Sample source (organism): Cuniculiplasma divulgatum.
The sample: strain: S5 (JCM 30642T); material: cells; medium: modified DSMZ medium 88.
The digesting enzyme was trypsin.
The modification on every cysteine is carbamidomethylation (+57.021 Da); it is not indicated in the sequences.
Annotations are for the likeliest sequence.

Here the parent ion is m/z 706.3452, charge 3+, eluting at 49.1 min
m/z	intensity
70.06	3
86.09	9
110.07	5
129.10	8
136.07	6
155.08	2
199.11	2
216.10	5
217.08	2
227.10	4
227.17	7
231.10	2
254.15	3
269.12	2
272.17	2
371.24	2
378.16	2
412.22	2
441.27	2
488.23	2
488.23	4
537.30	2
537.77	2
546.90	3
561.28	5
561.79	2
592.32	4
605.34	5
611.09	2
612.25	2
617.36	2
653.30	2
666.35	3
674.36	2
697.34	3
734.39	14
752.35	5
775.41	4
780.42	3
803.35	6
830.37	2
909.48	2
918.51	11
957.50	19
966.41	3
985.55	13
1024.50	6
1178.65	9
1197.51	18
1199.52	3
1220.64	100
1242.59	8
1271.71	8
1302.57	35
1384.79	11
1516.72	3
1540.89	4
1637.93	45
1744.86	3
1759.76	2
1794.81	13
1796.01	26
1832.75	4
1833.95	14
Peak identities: y(4) = 488.23, y(15) = 1744.86, b(13) = 1516.72, b(4)-17^2 = 227.10, a(2) = 217.08
Match: DEKPISFPKDETEIPEDK [0.60]
Measured neutral mass: 2116.014 Da